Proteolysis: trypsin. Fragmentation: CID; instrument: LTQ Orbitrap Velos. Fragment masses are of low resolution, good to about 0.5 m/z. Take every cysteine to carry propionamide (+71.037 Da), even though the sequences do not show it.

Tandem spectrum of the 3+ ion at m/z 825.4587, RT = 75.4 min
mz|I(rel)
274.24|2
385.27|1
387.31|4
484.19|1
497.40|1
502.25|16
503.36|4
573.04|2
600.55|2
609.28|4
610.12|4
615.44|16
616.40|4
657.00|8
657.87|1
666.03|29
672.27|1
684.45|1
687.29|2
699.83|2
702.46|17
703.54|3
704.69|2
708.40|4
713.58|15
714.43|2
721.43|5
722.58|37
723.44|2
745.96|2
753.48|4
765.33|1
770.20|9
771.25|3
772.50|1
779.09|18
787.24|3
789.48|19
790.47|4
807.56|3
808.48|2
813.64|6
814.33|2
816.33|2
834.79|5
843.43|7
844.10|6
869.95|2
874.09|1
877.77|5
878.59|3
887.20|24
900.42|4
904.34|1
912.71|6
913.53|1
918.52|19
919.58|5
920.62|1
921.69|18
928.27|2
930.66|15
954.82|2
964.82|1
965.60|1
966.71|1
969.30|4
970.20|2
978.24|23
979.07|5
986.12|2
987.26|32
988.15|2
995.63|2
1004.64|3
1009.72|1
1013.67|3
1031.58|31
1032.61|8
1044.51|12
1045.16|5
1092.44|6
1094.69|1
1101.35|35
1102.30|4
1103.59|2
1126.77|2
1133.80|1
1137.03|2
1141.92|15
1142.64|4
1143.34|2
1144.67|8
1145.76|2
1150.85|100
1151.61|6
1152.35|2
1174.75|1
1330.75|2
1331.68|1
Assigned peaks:
ion	m/z
y2	274.24
y3	387.31
y4	502.25
y4 isotope	503.36
b12^2	609.28
y5	615.44
y5 isotope	616.40
b13-18^2	657.00
b13^2	666.03
y6	702.46
y6 isotope	703.54
b14-18^2	713.58
b7	721.43
b14^2	722.58
b15-18^2	770.20
b15^2	779.09
y7	789.48
b16^2	843.43
b17^2	887.20
y8-18	900.42
y8	918.52
y8 isotope	919.58
b18-18^2	921.69
b18^2	930.66
b19-18^2	978.24
b19^2	987.26
b10	1004.64
y9-18	1013.67
y9	1031.58
b20^2	1044.51
b21^2	1101.35
b11	1103.59
b22-18^2	1141.92
y10	1144.67
y10 isotope	1145.76
b22^2	1150.85
b13	1330.75
b13 isotope	1331.68
Assignment: AAHLNLTPADVNLIIESSLDLVR 99%
Mods: none; Molecular formula: C109H184N30O35; Theoretical neutral mass: 2473.3540 Da; Intensity explained: 78%; Backbone bonds with an ion: 14 of 22; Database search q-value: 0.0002